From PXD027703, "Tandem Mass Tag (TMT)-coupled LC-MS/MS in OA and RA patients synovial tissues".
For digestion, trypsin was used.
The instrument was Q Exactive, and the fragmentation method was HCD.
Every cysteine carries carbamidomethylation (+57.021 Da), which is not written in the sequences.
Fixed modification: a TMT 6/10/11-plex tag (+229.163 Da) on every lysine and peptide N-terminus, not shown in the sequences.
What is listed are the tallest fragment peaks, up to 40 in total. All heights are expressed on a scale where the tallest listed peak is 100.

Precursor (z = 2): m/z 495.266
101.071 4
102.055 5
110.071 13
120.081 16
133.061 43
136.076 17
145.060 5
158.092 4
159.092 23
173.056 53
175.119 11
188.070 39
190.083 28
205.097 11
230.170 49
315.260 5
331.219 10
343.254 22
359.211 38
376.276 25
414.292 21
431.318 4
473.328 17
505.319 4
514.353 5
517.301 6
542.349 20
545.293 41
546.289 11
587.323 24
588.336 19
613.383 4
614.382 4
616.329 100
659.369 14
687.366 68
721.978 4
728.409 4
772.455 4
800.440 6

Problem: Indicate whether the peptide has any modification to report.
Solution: Negative.

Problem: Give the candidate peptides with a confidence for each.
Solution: EWAALGN
Reliability: 98%

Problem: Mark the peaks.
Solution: imm E (102.06), y(1) (133.06), imm W (159.09), y(2)-NH3 (173.06), y(2) (190.08), tag ion (230.17), a(1) (331.22), b(1) (359.21), a(2) (517.30), b(2) (545.29), a(3) (588.34), b(3) (616.33), a(4) (659.37), b(4) (687.37)

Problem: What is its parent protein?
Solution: Golgi resident protein GCP60 (ACBD3, Q9H3P7), residues 145 to 151.

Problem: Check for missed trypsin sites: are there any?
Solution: None were missed.

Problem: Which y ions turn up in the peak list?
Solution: y1 and y2.

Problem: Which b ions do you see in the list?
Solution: b1, b2, b3 and b4.